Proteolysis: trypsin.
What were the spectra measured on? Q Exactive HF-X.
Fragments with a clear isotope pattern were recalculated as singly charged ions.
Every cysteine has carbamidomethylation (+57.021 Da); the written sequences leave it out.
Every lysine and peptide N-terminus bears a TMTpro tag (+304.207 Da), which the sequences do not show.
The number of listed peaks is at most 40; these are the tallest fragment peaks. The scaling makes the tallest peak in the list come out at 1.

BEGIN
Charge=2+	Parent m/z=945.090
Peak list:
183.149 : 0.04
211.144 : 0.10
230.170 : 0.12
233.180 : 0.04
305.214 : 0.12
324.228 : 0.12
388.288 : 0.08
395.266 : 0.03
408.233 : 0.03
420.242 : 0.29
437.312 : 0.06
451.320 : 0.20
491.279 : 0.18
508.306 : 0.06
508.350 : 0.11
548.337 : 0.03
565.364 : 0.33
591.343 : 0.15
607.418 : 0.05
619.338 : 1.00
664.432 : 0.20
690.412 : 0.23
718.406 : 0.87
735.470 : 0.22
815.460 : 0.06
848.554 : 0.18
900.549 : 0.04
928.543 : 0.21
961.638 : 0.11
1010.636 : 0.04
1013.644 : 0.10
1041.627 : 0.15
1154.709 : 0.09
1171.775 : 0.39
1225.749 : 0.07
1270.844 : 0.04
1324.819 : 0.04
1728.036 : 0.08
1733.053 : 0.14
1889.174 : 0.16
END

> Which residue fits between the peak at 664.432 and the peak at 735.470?
Peak-to-peak difference 71.038; matches alanine (A), residue mass 71.037.

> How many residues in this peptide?
It has 12 residues.

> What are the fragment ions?
183.149: int(PI-CO)
211.144: int(PI)
305.214: tag ion
324.228: int(PII)
420.242: b1
437.312: int(PIIL)
451.320: y1
491.279: b2
508.350: int(PIILA)
548.337: y2-NH3
565.364: y2
591.343: a3
607.418: int(PIILAV)
619.338: b3
664.432: y3
690.412: a4
718.406: b4
735.470: y4
815.460: b5
848.554: y5
900.549: a6
928.543: b6
961.638: y6
1041.627: b7
1154.709: b8
1171.775: y8
1225.749: b9
1270.844: y9
1324.819: b10
1889.174: p

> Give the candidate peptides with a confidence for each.
DAQVPIILAVNK (prob. 99%)

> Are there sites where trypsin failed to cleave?
Count: 0.